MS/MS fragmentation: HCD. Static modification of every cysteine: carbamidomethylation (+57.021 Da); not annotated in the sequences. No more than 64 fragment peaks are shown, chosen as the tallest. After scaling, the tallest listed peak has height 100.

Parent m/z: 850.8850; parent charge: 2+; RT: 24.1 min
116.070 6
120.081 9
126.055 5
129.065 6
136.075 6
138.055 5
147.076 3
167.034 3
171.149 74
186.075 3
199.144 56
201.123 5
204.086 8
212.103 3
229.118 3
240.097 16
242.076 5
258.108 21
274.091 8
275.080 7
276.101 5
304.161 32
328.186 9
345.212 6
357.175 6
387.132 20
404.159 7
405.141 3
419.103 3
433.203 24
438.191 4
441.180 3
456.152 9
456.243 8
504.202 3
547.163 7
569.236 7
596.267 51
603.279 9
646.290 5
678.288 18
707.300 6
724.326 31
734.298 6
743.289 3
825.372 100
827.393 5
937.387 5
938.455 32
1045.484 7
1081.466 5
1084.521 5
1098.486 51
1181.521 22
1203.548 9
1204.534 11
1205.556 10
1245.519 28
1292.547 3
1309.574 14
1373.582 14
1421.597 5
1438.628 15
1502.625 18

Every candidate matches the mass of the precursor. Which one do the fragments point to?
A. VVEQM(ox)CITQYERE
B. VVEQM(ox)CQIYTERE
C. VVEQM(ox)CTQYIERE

A, namely VVEQM(ox)CITQYERE.

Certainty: 99%
Fragment ions: 825.372 = y6+, 171.149 = a2+, 199.144 = b2+, 1098.486 = y8+, 596.267 = y4+, 938.455 = y7+, 304.161 = y2+, 724.326 = y5+, 1245.519 = y9+, 433.203 = y3+, 1181.521 = y9-CH4SO+, 258.108 = internal EQ, 387.132 = internal EQM(ox)-H2O, 678.288 = y10-H2O++, 1502.625 = y11+, 240.097 = internal EQ-H2O, 1438.628 = y11-CH4SO+, 1373.582 = y10+, 1309.574 = y10-CH4SO+, 328.186 = b3+, 603.279 = b5+, 456.243 = b4+, 136.075 = immonium Y, 707.300 = y5-NH3+, 357.175 = internal VEQ, 1081.466 = y8-NH3+, 276.101 = internal QM(ox), 201.123 = internal VE-CO, 405.141 = internal EQM(ox), 229.118 = internal VE